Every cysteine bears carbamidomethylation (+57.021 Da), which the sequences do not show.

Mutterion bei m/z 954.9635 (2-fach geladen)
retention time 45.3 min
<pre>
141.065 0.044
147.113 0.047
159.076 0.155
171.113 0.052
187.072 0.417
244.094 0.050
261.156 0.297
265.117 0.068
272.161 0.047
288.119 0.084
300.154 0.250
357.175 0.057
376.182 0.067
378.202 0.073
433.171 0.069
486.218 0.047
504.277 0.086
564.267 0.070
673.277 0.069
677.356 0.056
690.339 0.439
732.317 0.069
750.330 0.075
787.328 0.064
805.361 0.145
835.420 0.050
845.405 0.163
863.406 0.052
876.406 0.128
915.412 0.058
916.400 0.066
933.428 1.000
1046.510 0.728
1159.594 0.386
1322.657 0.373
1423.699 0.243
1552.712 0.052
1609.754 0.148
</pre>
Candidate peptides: {"GEIGETYLIGADGEKDNK": 0.99}
Modified residues: none | Calculated monoisotopic mass: 1907.9113 Da | Precursor error: +0.6 ppm | Matched intensity: 93% | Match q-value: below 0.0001 | Order not fixed by the main ion series: G1-E2, G13-E14
Ion assignments:
<pre>
141.065 0.044 [?]
147.113 0.047 [y1]
159.076 0.155 [a2]
171.113 0.052 [internal IG]
187.072 0.417 [b2]
244.094 0.050 [internal GAD]
261.156 0.297 [y2]
265.117 0.068 [internal TY]
272.161 0.047 [a3]
288.119 0.084 [internal GET]
300.154 0.250 [b3]
357.175 0.057 [b4]
376.182 0.067 [y3]
378.202 0.073 [internal TYL]
433.171 0.069 [?]
486.218 0.047 [b5]
504.277 0.086 [y4]
564.267 0.070 [?]
673.277 0.069 [?]
677.356 0.056 [?]
690.339 0.439 [y6]
732.317 0.069 [b7-H2O]
750.330 0.075 [b7]
787.328 0.064 [?]
805.361 0.145 [y7]
835.420 0.050 [a8]
845.405 0.163 [b8-H2O]
863.406 0.052 [b8]
876.406 0.128 [y8]
915.412 0.058 [y9-H2O]
916.400 0.066 [y9-NH3]
933.428 1.000 [y9]
1046.510 0.728 [y10]
1159.594 0.386 [y11]
1322.657 0.373 [y12]
1423.699 0.243 [y13]
1552.712 0.052 [?]
1609.754 0.148 [y15]
</pre>

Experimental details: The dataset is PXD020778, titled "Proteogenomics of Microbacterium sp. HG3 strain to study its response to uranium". This sample is of Microbacterium sp. origin. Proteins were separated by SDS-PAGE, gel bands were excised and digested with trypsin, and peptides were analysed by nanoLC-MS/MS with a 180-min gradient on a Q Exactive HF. Recorded for this sample: strain: HG3. Protein cleavage by trypsin. The spectra were recorded on Q Exactive HF.